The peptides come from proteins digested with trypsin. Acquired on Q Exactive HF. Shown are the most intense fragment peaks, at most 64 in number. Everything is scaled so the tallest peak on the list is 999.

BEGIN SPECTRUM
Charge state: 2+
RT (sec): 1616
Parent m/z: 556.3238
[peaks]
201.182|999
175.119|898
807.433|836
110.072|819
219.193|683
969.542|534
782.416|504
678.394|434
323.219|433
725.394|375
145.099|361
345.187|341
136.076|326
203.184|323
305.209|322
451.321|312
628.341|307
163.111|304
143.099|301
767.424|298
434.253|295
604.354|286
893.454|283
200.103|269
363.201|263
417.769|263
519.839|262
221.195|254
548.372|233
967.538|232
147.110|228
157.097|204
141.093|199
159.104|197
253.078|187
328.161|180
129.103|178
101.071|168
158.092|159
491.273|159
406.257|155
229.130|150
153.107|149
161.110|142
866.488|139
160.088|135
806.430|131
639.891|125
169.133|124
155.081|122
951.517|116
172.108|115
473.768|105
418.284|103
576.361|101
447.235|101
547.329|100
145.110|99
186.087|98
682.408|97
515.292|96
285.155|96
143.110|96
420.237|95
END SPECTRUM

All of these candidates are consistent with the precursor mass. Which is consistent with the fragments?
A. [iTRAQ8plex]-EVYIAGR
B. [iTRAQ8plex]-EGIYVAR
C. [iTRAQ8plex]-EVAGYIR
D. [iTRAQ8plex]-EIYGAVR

Answer: B, [iTRAQ8plex]-EGIYVAR. The matched b and y ions number 3 for A, 7 for B, 4 for C and 5 for D.

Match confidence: near certain
Annotated peaks: 136.076 -> Imm-Y, 158.092 -> y1-NH3, 175.119 -> y1, 229.130 -> y2-NH3, 305.209 -> tag ion, 406.257 -> a1, 434.253 -> b1, 491.273 -> b2, 547.329 -> prec-H2O^2+, 576.361 -> a3, 604.354 -> b3, 678.394 -> y6, 767.424 -> b4, 866.488 -> b5